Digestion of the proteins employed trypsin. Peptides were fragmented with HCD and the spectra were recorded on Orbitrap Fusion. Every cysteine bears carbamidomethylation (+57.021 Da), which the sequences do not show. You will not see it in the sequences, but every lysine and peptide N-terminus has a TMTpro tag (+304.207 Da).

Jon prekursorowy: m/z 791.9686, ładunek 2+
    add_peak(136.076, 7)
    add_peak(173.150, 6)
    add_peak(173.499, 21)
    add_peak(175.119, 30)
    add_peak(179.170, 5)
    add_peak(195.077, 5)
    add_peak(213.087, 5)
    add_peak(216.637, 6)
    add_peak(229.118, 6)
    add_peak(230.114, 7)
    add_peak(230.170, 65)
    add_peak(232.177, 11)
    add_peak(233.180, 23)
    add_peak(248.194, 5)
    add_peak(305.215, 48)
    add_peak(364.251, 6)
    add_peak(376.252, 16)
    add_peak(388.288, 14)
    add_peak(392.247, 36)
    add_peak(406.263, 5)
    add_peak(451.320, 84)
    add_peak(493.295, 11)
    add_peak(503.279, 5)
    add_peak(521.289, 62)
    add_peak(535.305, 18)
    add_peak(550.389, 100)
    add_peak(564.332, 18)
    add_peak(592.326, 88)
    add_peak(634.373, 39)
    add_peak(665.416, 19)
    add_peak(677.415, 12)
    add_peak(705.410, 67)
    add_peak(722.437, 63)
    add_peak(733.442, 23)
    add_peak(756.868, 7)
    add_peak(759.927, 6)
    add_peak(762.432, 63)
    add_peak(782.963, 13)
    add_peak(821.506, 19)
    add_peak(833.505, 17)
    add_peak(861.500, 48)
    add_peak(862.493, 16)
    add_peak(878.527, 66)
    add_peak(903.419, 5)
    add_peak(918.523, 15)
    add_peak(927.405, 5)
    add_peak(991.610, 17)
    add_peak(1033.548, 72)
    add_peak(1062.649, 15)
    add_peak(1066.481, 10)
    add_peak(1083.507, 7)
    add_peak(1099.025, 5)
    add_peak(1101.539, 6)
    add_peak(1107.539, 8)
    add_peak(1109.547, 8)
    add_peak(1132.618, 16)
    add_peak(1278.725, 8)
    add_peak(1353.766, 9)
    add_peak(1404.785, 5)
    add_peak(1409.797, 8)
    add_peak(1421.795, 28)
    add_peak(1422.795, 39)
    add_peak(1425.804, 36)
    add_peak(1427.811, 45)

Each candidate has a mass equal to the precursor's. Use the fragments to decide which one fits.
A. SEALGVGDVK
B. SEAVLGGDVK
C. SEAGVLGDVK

(A)

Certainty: almost certain, 99%
Explained peaks: 451.320 (y1), 550.389 (y2), 665.416 (y3), 722.437 (y4), 821.506 (y5), 878.527 (y6), 991.610 (y7), 1062.649 (y8), 392.247 (b1), 521.289 (b2), 592.326 (b3), 705.410 (b4), 762.432 (b5), 861.500 (b6), 918.523 (b7), 1033.548 (b8), 1132.618 (b9), 503.279 (b2-H2O), 364.251 (a1), 493.295 (a2), 564.332 (a3), 677.415 (a4), 833.505 (a6), 782.963 (prec-H2O^2), 305.215 (intact tag)